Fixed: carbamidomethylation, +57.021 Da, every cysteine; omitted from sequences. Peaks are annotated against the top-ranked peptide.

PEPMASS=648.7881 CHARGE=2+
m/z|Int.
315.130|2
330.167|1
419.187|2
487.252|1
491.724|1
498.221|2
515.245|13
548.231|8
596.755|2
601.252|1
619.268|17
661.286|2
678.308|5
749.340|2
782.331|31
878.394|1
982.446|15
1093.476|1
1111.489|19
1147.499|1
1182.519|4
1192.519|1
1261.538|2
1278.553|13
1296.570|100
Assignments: {"y(3) +EDR": 419.187, "y(4) +E": 548.231, "y(5) +A": 619.268, "y(6) +Y": 782.331, "y(7) +K(+72.02)": 982.446, "y(7)++": 491.724, "y(8) +E": 1111.489, "y(9) +A": 1182.519, "b(3) +NAE": 315.130, "b(4) +K(+72.02)": 515.245, "b(5) +Y": 678.308, "b(6) +A": 749.340, "b(7) +E": 878.394, "y(5)-H2O": 601.252, "y(8)-H2O": 1093.476, "b(4)-NH3": 498.221, "b(5)-NH3": 661.286, "a(4)": 487.252, "parent": 1296.570, "int. EK(+72.02)": 330.167}
Potential peptides:
  NAEK(+72.02)YAEEDR: strong, 90%
Modified residues: lactylation on K4; Precursor error: -1.0 ppm; Protein's organism: Mus musculus; Neutral mass: 1295.562 Da; Residues whose order the peaks leave open: E8-R10

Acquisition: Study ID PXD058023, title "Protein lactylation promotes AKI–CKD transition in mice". The sample comes from Mus musculus. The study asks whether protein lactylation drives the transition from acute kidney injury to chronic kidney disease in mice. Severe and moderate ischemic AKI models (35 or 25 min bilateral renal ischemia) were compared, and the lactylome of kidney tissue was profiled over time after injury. Recorded for this sample: material: kidney. Digestion protease: trypsin. Instrument used: timsTOF Pro. Note that fragments of known charge are reported as if singly charged.